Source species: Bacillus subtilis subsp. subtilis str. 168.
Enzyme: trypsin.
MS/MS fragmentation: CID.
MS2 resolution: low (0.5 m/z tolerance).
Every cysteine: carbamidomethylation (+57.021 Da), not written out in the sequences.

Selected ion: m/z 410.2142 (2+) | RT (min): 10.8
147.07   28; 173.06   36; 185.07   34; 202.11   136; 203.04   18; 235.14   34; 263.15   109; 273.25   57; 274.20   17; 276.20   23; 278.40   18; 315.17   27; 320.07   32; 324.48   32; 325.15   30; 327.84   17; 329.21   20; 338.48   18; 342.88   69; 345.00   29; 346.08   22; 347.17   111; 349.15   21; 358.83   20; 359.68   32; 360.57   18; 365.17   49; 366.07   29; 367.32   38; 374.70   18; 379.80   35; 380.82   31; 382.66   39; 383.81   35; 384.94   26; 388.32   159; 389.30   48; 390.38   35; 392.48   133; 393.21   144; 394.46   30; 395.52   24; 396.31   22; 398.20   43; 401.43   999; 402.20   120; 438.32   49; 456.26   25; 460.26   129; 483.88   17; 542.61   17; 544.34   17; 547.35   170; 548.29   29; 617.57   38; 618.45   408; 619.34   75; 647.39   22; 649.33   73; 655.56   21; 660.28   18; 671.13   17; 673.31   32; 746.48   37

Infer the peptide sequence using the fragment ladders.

Neutral precursor mass: 818.414 Da, from m/z 410.2142 at charge 2+.

y ladder from the C-terminus, baseline water + proton = 19.018:
y1 147.07: +128.05 = K/Q
y2 276.20: +129.13 = E
y3 347.17: +70.97 = A
y4 460.26: +113.09 = L/I
y5 547.35: +87.09 = S
y6 618.45: +71.10 = A
How far from the last y ion to MH+? 200.97 = possibly N + S (order not shown)

b ions in order from the N-terminus, measured from a proton (1.007):
b2 202.11: +201.10 = possibly N + S (order not shown)
b3 273.25: +71.14 = A
b(n) 673.31: +400.06 = unidentified residues
What is left from the last b ion to MH+ less water: 128.10 = K/Q

The steps fix <gap 201.10>ASLAE(K/Q), where a mass stands for residues that they leave open. I and L are not distinguished.

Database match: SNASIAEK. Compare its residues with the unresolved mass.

SN weighs 201.075, for the gap of 201.10.
The whole peptide comes to 818.413 Da, against 818.414 measured.

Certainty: 99%
Fragment assignments: [(401.43, "precursor-H2O++"), (618.45, "y6"), (547.35, "y5"), (202.11, "b2"), (460.26, "y4"), (347.17, "y3"), (619.34, "y6 isotope"), (273.25, "b3"), (185.07, "b2-NH3"), (673.31, "b7"), (548.29, "y5 isotope"), (147.07, "y1"), (456.26, "b5-NH3"), (276.20, "y2")]